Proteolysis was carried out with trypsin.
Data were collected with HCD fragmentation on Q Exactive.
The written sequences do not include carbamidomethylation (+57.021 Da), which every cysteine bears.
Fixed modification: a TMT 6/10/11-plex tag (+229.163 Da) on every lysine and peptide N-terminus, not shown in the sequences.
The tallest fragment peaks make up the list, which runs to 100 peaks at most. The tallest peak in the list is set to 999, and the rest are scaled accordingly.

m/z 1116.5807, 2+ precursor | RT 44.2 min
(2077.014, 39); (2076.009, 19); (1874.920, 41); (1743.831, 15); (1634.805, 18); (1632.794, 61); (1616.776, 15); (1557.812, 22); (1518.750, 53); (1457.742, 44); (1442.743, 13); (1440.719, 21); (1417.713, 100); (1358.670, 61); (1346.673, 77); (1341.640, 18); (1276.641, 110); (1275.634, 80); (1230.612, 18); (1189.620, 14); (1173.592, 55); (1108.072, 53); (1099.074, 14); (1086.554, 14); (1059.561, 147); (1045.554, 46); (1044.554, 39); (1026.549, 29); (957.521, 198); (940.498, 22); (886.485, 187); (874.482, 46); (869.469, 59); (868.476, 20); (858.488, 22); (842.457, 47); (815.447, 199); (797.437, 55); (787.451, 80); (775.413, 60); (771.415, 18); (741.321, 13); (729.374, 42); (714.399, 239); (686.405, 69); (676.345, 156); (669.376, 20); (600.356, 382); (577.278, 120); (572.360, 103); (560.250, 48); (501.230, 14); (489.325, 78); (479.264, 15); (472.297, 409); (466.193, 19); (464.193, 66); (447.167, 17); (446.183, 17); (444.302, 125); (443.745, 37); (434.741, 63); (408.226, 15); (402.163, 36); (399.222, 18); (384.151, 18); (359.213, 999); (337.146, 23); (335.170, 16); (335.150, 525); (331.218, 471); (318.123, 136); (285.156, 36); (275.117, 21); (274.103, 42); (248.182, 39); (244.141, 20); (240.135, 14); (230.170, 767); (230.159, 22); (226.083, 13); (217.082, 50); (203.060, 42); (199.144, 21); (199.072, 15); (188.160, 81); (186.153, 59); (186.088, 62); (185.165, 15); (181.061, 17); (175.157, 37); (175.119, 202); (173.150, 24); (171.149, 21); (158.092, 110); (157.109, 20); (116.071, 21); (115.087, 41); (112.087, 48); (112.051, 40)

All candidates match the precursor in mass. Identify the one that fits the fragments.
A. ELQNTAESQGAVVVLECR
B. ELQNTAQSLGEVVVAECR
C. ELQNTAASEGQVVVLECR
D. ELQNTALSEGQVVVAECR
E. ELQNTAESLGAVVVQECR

Candidate C. Match counts for b and y ions: 20 for A, 13 for B, 25 for C, 13 for D and 14 for E.

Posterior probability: 99%
Fragment assignments: 359.213 = b1+; 230.170 = intact tag; 335.150 = y2+; 331.218 = a1+; 472.297 = b2+; 600.356 = b3+; 714.399 = b4+; 175.119 = y1+; 815.447 = b5+; 957.521 = b7+; 886.485 = b6+; 676.345 = y5+; 1059.561 = y9+; 318.123 = y2-NH3+; 444.302 = a2+; 577.278 = y4+; 158.092 = y1-NH3+; 1276.641 = y11+ M+1; 572.360 = a3+; 1417.713 = y13+; 1275.634 = y11+; 787.451 = a5+; 1346.673 = y12+; 686.405 = a4+; 464.193 = y3+; 186.088 = internal GQ; 1632.794 = y15+; 1358.670 = b11+; 775.413 = y6+; 797.437 = b5-H2O+; 1173.592 = b9+; 1108.072 = precursor-NH3++; 1518.750 = y14+; 217.082 = internal SE; 112.087 = imm(R-NH3); 560.250 = y4-NH3+; 1045.554 = b8+ M+1; 874.482 = y7+; 1457.742 = b12+; 274.103 = internal SEG; 1044.554 = b8+; 285.156 = internal GQV; 402.163 = internal SEGQ; 1026.549 = b8-H2O+; 858.488 = a6+; 940.498 = b7-NH3+; 171.149 = internal VV-CO; 199.144 = internal VV; 1440.719 = b12-NH3+; 157.109 = y1-H2O+; 868.476 = b6-H2O+; 1230.612 = b10+; 1341.640 = b11-NH3+; 446.183 = y3-H2O+; 447.167 = y3-NH3+; 199.072 = internal SE-H2O; 1743.831 = y16-NH3+